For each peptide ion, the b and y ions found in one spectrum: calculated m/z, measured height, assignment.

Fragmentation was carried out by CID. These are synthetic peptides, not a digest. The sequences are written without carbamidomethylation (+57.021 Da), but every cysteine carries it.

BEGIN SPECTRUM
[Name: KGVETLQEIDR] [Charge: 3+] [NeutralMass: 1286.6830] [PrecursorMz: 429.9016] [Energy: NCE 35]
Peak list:
143.10: 35 "b3 2+"
175.12: 298 "y1"
186.12: 18 "b2"
202.12: 18 "y3 2+"
207.62: 18 "b4 2+"
258.14: 140 "b5 2+"
266.64: 105 "y4 2+"
285.19: 35 "b3"
290.15: 211 "y2"
314.69: 333 "b6 2+"
330.67: 614 "y5 2+"
378.72: 491 "b7 2+"
387.21: 281 "y6 2+"
403.23: 614 "y3"
414.23: 737 "b4"
437.74: 53 "y7 2+"
443.24: 526 "b8 2+"
499.78: 140 "b9 2+"
502.26: 140 "y8 2+"
515.28: 1000 "b5"
532.27: 895 "y4"
551.79: 631 "y9 2+"
557.29: 140 "b10 2+"
580.30: 438 "y10 2+"
628.37: 597 "b6"
660.33: 333 "y5"
756.43: 140 "b7"
885.47: 35 "b8"
END SPECTRUM

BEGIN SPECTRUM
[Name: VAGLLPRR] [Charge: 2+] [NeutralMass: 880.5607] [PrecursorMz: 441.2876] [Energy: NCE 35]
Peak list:
171.11: 260 "b2"
175.12: 590 "y1"
228.13: 370 "b3"
271.18: 140 "y4 2+"
327.72: 220 "y5 2+"
331.22: 40 "y2"
341.22: 250 "b4"
354.23: 10 "b7 2+"
356.23: 650 "y6 2+"
391.75: 730 "y7 2+"
428.27: 1000 "y3"
454.30: 80 "b5"
541.36: 340 "y4"
551.36: 30 "b6"
654.44: 50 "y5"
707.46: 350 "b7"
711.46: 210 "y6"
782.50: 70 "y7"
END SPECTRUM

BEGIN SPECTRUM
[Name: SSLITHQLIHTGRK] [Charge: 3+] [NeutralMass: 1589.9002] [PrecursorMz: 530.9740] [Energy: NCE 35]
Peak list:
175.07: 30 "b2"
288.16: 100 "b3"
299.67: 70 "y5 2+"
356.22: 30 "y6 2+"
360.24: 40 "y3"
401.24: 50 "b4"
412.76: 30 "y7 2+"
440.75: 30 "b8 2+"
461.28: 130 "y4"
476.79: 70 "y8 2+"
497.29: 20 "b9 2+"
502.29: 170 "b5"
545.32: 250 "y9 2+"
565.82: 90 "b10 2+"
595.84: 1000 "y10 2+"
598.34: 180 "y5"
616.34: 40 "b11 2+"
639.35: 20 "b6"
644.85: 50 "b12 2+"
652.38: 400 "y11 2+"
708.93: 340 "y12 2+"
711.43: 30 "y6"
722.90: 90 "b13 2+"
752.44: 20 "y13 2+"
767.40: 20 "b7"
824.51: 30 "y7"
880.49: 70 "b8"
952.57: 20 "y8"
993.57: 50 "b9"
END SPECTRUM

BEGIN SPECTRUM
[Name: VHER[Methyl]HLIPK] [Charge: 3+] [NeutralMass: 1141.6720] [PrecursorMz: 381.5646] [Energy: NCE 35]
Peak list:
147.11: 65 "y1"
235.67: 32 "y4 2+"
237.13: 236 "b2"
244.17: 312 "y2"
268.65: 22 "b4 2+"
304.20: 236 "y5 2+"
337.18: 172 "b5 2+"
357.25: 129 "y3"
366.18: 204 "b3"
389.26: 75 "y6 2+"
393.72: 408 "b6 2+"
450.26: 1000 "b7 2+"
453.78: 731 "y7 2+"
470.33: 118 "y4"
498.79: 269 "b8 2+"
522.31: 258 "y8 2+"
536.29: 129 "b4"
607.39: 11 "y5"
673.35: 22 "b5"
786.44: 22 "b6"
899.52: 22 "b7"
END SPECTRUM

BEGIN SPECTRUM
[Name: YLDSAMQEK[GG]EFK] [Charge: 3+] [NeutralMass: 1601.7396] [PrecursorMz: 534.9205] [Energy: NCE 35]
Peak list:
277.15: 110 "b2"
294.18: 70 "y2"
392.18: 30 "b3"
397.71: 10 "y5 2+"
423.22: 30 "y3"
461.74: 30 "y6 2+"
479.21: 20 "b4"
527.26: 50 "y7 2+"
550.25: 40 "b5"
562.77: 40 "y8 2+"
590.77: 10 "b9 2+"
606.29: 120 "y9 2+"
655.29: 100 "b10 2+"
663.80: 1000 "y10 2+"
665.36: 60 "y4"
681.29: 40 "b6"
720.35: 190 "y11 2+"
728.82: 30 "b11 2+"
794.40: 70 "y5"
809.35: 20 "b7"
922.46: 40 "y6"
1180.53: 10 "b9"
END SPECTRUM

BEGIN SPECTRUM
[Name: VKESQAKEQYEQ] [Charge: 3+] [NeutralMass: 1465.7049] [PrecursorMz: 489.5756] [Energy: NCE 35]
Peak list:
147.08: 69 "y1"
276.12: 23 "y2"
386.22: 34 "b7 2+"
439.18: 34 "y3"
450.74: 23 "b8 2+"
514.77: 161 "b9 2+"
572.30: 11 "b5"
596.30: 230 "b10 2+"
620.28: 11 "y10 2+"
643.34: 46 "b6"
660.83: 1000 "b11 2+"
696.28: 11 "y5"
END SPECTRUM

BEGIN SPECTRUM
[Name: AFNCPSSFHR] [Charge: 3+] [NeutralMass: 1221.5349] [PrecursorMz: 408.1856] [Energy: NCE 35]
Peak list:
219.11: 120 "b2"
333.16: 10 "b3"
365.69: 50 "y6 2+"
445.70: 90 "y7 2+"
493.19: 20 "b4"
502.72: 1000 "y8 2+"
546.28: 10 "y4"
576.26: 60 "y9 2+"
730.36: 60 "y6"
END SPECTRUM

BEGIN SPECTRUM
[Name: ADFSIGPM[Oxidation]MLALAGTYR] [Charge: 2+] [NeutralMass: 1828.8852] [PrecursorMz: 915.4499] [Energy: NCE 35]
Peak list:
334.14: 20 "b3"
338.18: 20 "y2"
421.17: 20 "b4"
496.25: 80 "y4"
498.27: 40 "y9 2+"
534.26: 150 "b5"
567.29: 110 "y5"
571.79: 20 "y10 2+"
591.28: 40 "b6"
620.31: 40 "y11 2+"
648.83: 40 "y12 2+"
680.37: 130 "y6"
688.33: 10 "b7"
705.37: 50 "y13 2+"
748.88: 100 "y14 2+"
751.41: 110 "y7"
822.42: 160 "y15 2+"
835.37: 50 "b8"
864.49: 70 "y8"
879.93: 60 "y16 2+"
966.41: 30 "b9"
995.53: 50 "y9"
1079.49: 100 "b10"
1150.53: 30 "b11"
1239.62: 250 "y11"
1263.61: 50 "b12"
1296.64: 1000 "y12"
1334.65: 70 "b13"
1391.67: 20 "b14"
1409.73: 60 "y13"
1492.72: 10 "b15"
1496.76: 20 "y14"
END SPECTRUM

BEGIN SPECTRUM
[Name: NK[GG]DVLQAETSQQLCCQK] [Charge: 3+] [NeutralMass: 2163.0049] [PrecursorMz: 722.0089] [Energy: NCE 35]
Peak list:
275.17: 40 "y2"
286.15: 20 "b4 2+"
342.69: 20 "b5 2+"
354.66: 40 "y5 2+"
357.19: 60 "b2"
406.72: 20 "b6 2+"
418.69: 90 "y6 2+"
435.20: 380 "y3"
442.24: 70 "b7 2+"
472.22: 60 "b3"
482.72: 50 "y7 2+"
506.76: 100 "b8 2+"
526.24: 90 "y8 2+"
557.28: 160 "b9 2+"
571.28: 110 "b4"
576.76: 290 "y9 2+"
595.23: 870 "y4"
600.80: 120 "b10 2+"
641.28: 120 "y10 2+"
664.83: 240 "b11 2+"
676.80: 140 "y11 2+"
684.37: 290 "b5"
708.32: 480 "y5"
728.85: 80 "b12 2+"
740.83: 50 "y12 2+"
785.40: 1000 "b13 2+"
797.37: 90 "y13 2+"
812.43: 220 "b6"
836.38: 310 "y6"
846.91: 70 "y14 2+"
865.41: 310 "b14 2+"
883.46: 110 "b7"
904.42: 80 "y15 2+"
945.43: 190 "b15 2+"
964.43: 150 "y7"
1009.46: 230 "b16 2+"
1012.51: 160 "b8"
1025.49: 20 "y16 2+"
1051.47: 120 "y8"
1113.55: 70 "b9"
1152.51: 70 "y9"
1200.59: 30 "b10"
1281.56: 10 "y10"
1328.64: 30 "b11"
END SPECTRUM

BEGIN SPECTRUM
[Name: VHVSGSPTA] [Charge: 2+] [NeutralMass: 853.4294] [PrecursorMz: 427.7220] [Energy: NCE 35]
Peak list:
191.10: 30 "y2"
237.13: 50 "b2"
288.16: 330 "y3"
332.67: 80 "b7 2+"
336.20: 110 "b3"
375.19: 60 "y4"
378.19: 20 "y8 2+"
383.20: 1000 "b8 2+"
480.26: 20 "b5"
519.24: 70 "y6"
567.29: 380 "b6"
618.31: 30 "y7"
664.34: 40 "b7"
765.39: 160 "b8"
END SPECTRUM

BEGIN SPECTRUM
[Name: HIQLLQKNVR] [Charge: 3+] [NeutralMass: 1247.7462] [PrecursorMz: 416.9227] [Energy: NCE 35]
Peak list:
175.12: 60 "y1"
246.65: 20 "b4 2+"
251.15: 190 "b2"
258.67: 70 "y4 2+"
274.19: 70 "y2"
303.19: 60 "b5 2+"
322.70: 30 "y5 2+"
367.22: 30 "b6 2+"
379.21: 210 "b3"
388.23: 410 "y3"
435.78: 70 "y7 2+"
488.29: 30 "b8 2+"
492.29: 860 "b4"
499.81: 350 "y8 2+"
516.33: 560 "y4"
537.82: 30 "b9 2+"
556.35: 1000 "y9 2+"
605.38: 280 "b5"
644.38: 430 "y5"
733.44: 120 "b6"
757.47: 60 "y6"
870.55: 40 "y7"
END SPECTRUM

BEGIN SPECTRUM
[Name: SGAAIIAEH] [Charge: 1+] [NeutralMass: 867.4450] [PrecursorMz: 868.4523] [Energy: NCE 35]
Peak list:
285.12: 60 "y2"
287.14: 80 "b4"
356.16: 440 "y3"
400.22: 260 "b5"
469.24: 370 "y4"
513.30: 290 "b6"
582.32: 430 "y5"
584.34: 360 "b7"
653.36: 150 "y6"
713.38: 1000 "b8"
724.40: 80 "y7"
781.42: 20 "y8"
END SPECTRUM

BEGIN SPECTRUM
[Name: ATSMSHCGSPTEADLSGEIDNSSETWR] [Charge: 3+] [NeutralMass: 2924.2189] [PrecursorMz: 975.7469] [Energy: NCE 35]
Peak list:
339.66: 38 "y5 2+"
361.20: 94 "y2"
460.17: 19 "b9 2+"
462.25: 415 "y3"
497.71: 19 "y8 2+"
554.26: 94 "y9 2+"
559.22: 38 "b11 2+"
591.29: 189 "y4"
615.26: 94 "b6"
618.78: 76 "y10 2+"
623.74: 57 "b12 2+"
647.29: 76 "y11 2+"
659.26: 94 "b13 2+"
678.32: 377 "y5"
690.80: 76 "y12 2+"
716.78: 264 "b14 2+"
747.35: 151 "y13 2+"
765.35: 358 "y6"
773.32: 321 "b15 2+"
775.29: 57 "b7"
804.86: 113 "y14 2+"
816.84: 547 "b16 2+"
832.31: 94 "b8"
840.38: 113 "y15 2+"
845.35: 170 "b17 2+"
879.40: 415 "y7"
904.90: 94 "y16 2+"
909.87: 981 "b18 2+"
919.34: 321 "b9"
955.42: 113 "y17 2+"
966.41: 849 "b19 2+"
994.42: 1000 "y8"
1003.95: 189 "y18 2+"
1023.92: 321 "b20 2+"
1047.47: 57 "y19 2+"
1080.94: 321 "b21 2+"
1107.51: 547 "y9"
1117.44: 57 "b11"
1124.46: 453 "b22 2+"
1155.99: 113 "y21 2+"
1167.98: 189 "b23 2+"
1224.52: 57 "y22 2+"
1232.50: 547 "b24 2+"
1236.55: 189 "y10"
1246.48: 132 "b12"
1283.02: 321 "b25 2+"
1293.57: 453 "y11"
1317.52: 113 "b13"
1333.56: 57 "y24 2+"
1376.06: 208 "b26 2+"
1377.07: 57 "y25 2+"
1380.60: 415 "y12"
1432.55: 76 "b14"
1493.69: 94 "y13"
1545.63: 151 "b15"
1608.71: 57 "y14"
1632.66: 57 "b16"
1679.75: 38 "y15"
1689.68: 38 "b17"
END SPECTRUM

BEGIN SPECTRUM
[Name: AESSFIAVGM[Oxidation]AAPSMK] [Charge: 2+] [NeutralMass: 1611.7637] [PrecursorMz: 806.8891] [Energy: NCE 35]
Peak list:
278.15: 20 "y2"
288.12: 10 "b3"
365.19: 30 "y3"
375.15: 30 "b4"
462.24: 940 "y4"
522.22: 20 "b5"
533.28: 140 "y5"
546.28: 20 "y11 2+"
604.31: 60 "y6"
635.30: 60 "b6"
663.33: 30 "y13 2+"
706.34: 90 "b7"
751.35: 70 "y7"
771.37: 10 "y15 2+"
862.43: 40 "b9"
907.44: 150 "y9"
978.47: 230 "y10"
1009.47: 40 "b10"
1080.50: 150 "b11"
1091.56: 110 "y11"
1151.54: 1000 "b12"
1238.63: 20 "y12"
1248.59: 20 "b13"
1335.62: 10 "b14"
1466.67: 40 "b15"
END SPECTRUM